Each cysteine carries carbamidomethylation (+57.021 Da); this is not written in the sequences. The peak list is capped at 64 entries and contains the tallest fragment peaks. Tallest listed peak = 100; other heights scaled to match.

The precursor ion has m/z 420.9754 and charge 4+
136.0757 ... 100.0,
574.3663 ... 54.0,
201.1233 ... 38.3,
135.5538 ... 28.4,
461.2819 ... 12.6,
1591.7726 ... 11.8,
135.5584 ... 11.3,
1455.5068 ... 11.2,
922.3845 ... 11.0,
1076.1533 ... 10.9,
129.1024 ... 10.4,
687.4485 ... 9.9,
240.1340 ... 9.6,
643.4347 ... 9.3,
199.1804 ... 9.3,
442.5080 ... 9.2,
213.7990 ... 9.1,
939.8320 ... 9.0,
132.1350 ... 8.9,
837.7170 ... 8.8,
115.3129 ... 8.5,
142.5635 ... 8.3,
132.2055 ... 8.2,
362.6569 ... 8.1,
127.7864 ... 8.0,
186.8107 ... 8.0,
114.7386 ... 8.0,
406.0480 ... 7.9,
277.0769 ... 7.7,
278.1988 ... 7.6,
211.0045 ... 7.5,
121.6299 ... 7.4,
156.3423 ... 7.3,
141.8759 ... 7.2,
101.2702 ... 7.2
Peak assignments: {"461.28": "y_4", "574.37": "y_5", "687.45": "y_6", "129.10": "y_1-H2O", "201.12": "y_2-NH3", "240.13": "b_2-H2O", "136.08": "imm Y"}
Matches:
* EKEESYDLILSRAK (0.60)
* other (0.40)
Observed mass: 1679.872 Da

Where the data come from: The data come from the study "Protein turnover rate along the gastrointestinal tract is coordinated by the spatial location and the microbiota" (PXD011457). The biological source of the sample is Mus musculus. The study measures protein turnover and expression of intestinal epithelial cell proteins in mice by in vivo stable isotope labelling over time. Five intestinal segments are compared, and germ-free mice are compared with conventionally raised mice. Sample details: fraction: SAX fraction pH 3. Protein cleavage by trypsin. The experiment used HCD for fragmentation.